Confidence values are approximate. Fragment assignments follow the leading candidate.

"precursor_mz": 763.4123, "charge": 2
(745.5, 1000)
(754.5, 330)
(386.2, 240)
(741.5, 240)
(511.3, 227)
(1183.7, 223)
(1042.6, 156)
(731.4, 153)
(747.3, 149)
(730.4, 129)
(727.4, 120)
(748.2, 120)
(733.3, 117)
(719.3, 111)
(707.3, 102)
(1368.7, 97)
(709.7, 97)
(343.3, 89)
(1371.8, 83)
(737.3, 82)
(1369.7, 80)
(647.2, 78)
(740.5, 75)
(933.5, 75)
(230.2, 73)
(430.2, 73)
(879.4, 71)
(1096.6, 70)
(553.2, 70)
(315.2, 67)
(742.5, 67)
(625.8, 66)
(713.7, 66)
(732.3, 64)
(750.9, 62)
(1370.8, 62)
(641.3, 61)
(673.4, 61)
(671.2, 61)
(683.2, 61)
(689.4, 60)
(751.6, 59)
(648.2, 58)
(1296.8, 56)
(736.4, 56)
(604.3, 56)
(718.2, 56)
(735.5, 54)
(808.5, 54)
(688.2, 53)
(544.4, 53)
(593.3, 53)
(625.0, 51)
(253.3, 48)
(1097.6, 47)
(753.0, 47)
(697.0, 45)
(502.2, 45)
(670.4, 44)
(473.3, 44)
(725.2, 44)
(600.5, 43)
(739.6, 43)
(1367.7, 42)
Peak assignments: y6 718.2, y8 +NT 933.5, y9 +Y 1096.6, y10 +S 1183.7, b1 +[+229.1629]-L 343.3, b2 +S 430.2, b3 +Y 593.3, b4 +N 707.3, b5 +T 808.5, b6 +A 879.4, b4-H2O 689.4, prec-H2O^2 754.5, y9 13C 1097.6
Candidates:
1. [+229.1629]-LSYNTASNK[+42.0106]TR [very strong]
Intensity explained: 20%
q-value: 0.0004
From protein: Large ribosomal subunit protein eL34 (RPL34, P49207)
Residues: 11-21

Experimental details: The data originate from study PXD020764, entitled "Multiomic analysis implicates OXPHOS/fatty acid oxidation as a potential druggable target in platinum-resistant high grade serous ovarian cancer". Species: Homo sapiens. The sample: material: cells; health: high grade serous ovarian cancer; extract: acetyl-lysine peptide enrichment (acetylome); multiplexed conditions: cell line pairs (platinum-sensitive and resistant), carboplatin 8 h, 24 h or vehicle, plus bridge channel. The digesting enzyme was trypsin. Spectra were recorded on Orbitrap Fusion using CID fragmentation. The fragment scans are low resolution (about ±0.5 m/z).